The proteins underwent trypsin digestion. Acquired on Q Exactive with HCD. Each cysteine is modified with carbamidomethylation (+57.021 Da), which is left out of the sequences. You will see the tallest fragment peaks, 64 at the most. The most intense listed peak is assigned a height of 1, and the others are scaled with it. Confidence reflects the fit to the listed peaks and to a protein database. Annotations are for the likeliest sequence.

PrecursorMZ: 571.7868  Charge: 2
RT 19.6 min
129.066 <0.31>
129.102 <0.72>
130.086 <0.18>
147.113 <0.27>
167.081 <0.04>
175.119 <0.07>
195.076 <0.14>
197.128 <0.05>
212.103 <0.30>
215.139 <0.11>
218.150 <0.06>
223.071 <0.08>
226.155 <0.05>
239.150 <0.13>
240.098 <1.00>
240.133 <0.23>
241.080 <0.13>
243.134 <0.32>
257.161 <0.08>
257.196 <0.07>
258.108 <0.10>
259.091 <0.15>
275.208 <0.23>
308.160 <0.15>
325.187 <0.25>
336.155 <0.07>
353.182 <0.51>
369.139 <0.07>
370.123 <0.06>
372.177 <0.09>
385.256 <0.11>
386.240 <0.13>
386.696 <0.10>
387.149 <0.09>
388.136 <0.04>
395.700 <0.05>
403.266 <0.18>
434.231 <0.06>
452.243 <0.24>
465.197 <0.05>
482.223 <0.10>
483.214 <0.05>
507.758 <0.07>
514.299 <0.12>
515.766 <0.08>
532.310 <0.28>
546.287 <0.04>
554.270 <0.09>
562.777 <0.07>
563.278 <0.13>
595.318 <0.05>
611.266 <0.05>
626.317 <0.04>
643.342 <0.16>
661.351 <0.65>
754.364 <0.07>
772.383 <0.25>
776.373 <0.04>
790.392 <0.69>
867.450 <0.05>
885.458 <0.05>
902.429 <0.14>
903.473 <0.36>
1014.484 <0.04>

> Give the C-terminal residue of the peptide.
Lysine, written K.

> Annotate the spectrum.
y1-H2O 129.102
y1-NH3 130.086
y1 147.113
a2 212.103
internal LE-CO 215.139
b2-NH3 223.071
b2 240.098
internal EE-H2O 241.080
internal LE 243.134
internal QK 257.161
y2-H2O 257.196
internal EQ 258.108
internal EE 259.091
y2 275.208
a3 325.187
b3-NH3 336.155
b3 353.182
internal EEQ-H2O 369.139
internal EEE-H2O 370.123
internal LEE 372.177
y3-H2O 385.256
y3-NH3 386.240
y6-H2O(2+) 386.696
internal EEQ 387.149
internal EEE 388.136
y6(2+) 395.700
y3 403.266
y7(2+) 452.243
b4-NH3 465.197
b4 482.223
y8-NH3(2+) 507.758
y4-H2O 514.299
y4 532.310
parent-H2O(2+) 562.777
parent-NH3(2+) 563.278
b5 611.266
y5-H2O 643.342
y5 661.351
y6-H2O 772.383
y6 790.392
y7 903.473

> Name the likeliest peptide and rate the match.
[Gln->pyro-Glu]-QQLEEEQKK, probability 0.99

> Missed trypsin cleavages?
1 missed, following K8.

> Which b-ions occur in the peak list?
b2, b3, b4 and b5.